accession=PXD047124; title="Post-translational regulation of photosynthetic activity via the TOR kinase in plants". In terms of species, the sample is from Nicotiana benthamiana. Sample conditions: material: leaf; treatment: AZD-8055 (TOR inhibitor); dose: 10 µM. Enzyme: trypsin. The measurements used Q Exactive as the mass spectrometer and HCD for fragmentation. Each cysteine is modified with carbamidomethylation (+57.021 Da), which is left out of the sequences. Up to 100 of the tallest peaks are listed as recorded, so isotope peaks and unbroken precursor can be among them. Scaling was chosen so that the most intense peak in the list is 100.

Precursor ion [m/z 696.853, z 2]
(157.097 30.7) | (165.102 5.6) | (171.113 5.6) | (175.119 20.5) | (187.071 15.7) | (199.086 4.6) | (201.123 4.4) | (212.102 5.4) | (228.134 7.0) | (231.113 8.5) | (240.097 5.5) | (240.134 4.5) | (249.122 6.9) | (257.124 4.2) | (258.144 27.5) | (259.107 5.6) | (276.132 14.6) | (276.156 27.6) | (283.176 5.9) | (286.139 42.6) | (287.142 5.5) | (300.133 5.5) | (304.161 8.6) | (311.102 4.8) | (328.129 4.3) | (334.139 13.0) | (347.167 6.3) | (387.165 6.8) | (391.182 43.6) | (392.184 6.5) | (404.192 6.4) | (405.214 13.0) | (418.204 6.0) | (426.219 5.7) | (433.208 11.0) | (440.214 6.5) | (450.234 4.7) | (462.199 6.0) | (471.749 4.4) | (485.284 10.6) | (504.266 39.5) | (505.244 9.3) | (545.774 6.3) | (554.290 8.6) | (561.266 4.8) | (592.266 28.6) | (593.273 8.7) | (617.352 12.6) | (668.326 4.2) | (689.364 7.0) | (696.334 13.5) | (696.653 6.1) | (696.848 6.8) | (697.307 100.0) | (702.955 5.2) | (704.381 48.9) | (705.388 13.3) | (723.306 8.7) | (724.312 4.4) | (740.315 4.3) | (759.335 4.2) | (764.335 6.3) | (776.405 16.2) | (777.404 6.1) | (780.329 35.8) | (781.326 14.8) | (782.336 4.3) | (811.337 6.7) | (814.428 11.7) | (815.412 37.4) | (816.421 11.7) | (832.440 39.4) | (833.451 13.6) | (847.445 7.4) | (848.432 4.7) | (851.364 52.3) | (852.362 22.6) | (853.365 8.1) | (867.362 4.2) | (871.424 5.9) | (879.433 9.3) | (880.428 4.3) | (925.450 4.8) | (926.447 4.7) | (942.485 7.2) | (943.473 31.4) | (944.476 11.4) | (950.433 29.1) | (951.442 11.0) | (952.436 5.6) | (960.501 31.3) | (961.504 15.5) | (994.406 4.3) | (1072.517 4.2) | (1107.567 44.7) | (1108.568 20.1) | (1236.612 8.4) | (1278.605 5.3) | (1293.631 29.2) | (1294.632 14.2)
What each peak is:
157.097 → b2
187.071 → internal GE
201.123 → internal SI
257.124 → internal QQ
258.144 → a3
276.132 → internal FQ
276.156 → y2
286.139 → b3
287.142 → b3 isotope
334.139 → internal GEF
391.182 → y3
392.184 → y3 isotope
404.192 → internal FQQ
405.214 → a4
433.208 → b4
462.199 → internal GEFQ
471.749 → y8-H2O^2+
504.266 → y4
545.774 → y9-NH3^2+
554.290 → y9^2+
561.266 → b5
617.352 → y5
696.848 → parent^2+
704.381 → y6
705.388 → y6 isotope
759.335 → b7-NH3
814.428 → y7-H2O
815.412 → y7-NH3
816.421 → y7-NH3 isotope
832.440 → y7
833.451 → y7 isotope
871.424 → b8-H2O
942.485 → y8-H2O
943.473 → y8-NH3
944.476 → y8-NH3 isotope
960.501 → y8
961.504 → y8 isotope
1107.567 → y9
1108.568 → y9 isotope
1236.612 → y10
1293.631 → y11
1294.632 → y11 isotope
Leading candidate: VGEFQQSIIDEK - high, 99%
Mods: none
Calculated monoisotopic mass: 1391.6933 Da
Explained intensity: 55%
Backbone bonds with an ion: 10 of 11
Protein match: Alpha-aminoadipic semialdehyde synthase (LOC104234932, A0A1U7X449)
Position in protein: 557-568
Measured neutral mass: 1391.691 Da
Residues whose order the peaks leave open: E11-K12